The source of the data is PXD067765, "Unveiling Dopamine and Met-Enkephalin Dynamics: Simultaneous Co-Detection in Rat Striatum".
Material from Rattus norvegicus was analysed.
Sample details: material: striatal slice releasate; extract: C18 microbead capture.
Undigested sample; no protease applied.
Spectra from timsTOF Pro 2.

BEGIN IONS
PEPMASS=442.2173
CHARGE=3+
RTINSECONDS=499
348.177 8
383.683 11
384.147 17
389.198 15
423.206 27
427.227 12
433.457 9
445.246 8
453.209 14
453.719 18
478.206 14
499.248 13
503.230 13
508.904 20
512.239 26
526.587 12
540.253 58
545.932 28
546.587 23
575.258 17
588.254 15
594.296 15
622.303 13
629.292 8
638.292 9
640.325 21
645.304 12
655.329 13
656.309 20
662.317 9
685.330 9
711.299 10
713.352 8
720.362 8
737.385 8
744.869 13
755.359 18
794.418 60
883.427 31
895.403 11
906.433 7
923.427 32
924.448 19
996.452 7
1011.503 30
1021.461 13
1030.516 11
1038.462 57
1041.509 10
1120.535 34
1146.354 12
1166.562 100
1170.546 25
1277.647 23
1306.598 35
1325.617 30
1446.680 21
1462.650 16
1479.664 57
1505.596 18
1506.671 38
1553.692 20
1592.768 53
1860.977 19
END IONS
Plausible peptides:
1. GTKDEGPKEVQH (99%)
PTMs: none
Molecular formula: C55H89N17O21
Precursor error: -8.9 ppm
Share of listed intensity explained: 35%
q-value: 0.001
Protein match: G-protein coupled receptor 37-like 1 (Gpr37l1, Q9QYC5)
Measured neutral mass: 1323.630 Da
Stretches of unproven order: E9-V10, Q11-H12
Assignments: {"y7-NH3^2+": 389.198, "y11^3+": 423.206, "y8-H2O^2+": 453.209, "y8-NH3^2+": 453.719, "y4": 512.239, "y10-NH3^2+": 575.258, "b6": 588.254, "y5-H2O": 622.303, "y5": 640.325, "y6-NH3": 720.362, "y6": 737.385, "y7": 794.418, "y8-NH3": 906.433, "y8": 923.427, "b9-H2O": 924.448, "y9-NH3": 1021.461, "y9": 1038.462, "b10": 1041.509, "y10": 1166.562}